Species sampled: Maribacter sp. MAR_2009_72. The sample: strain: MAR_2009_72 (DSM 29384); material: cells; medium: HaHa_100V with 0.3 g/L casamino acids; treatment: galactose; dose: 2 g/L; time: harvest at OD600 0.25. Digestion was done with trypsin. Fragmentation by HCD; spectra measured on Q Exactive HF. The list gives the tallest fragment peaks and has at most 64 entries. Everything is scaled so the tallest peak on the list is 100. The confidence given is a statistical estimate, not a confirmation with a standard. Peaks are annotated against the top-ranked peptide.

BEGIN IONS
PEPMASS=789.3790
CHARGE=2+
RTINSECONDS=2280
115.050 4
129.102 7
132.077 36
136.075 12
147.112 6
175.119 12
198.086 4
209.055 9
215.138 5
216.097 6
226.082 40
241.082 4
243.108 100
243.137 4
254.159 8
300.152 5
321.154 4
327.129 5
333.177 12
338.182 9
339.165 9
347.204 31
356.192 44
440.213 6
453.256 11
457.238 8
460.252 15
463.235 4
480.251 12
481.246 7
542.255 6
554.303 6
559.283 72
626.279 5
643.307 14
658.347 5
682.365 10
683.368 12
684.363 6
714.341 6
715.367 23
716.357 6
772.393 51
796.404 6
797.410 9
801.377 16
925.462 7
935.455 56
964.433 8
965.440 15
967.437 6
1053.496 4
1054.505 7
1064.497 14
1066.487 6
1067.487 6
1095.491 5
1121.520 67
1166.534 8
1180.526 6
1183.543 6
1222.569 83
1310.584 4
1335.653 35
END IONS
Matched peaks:
243.108 b2
1222.569 y12
559.283 y5
1121.520 y11
935.455 y9
772.393 y8
356.192 b3
226.082 b2-NH3
1335.653 y13
347.204 y3
715.367 y7
1064.497 y10
643.307 b6
175.119 y1
136.075 immonium Y
339.165 b3-NH3
338.182 b3-H2O
457.238 b4
542.255 y5-NH3
440.213 b4-NH3
215.138 internal-LT
626.279 b6-NH3
658.347 y6
115.050 internal-GG
Putative IDs: {"NQLTGEYGGVPDTAR": "99%"}
PTMs: none; Calculated mass: 1576.7481 Da; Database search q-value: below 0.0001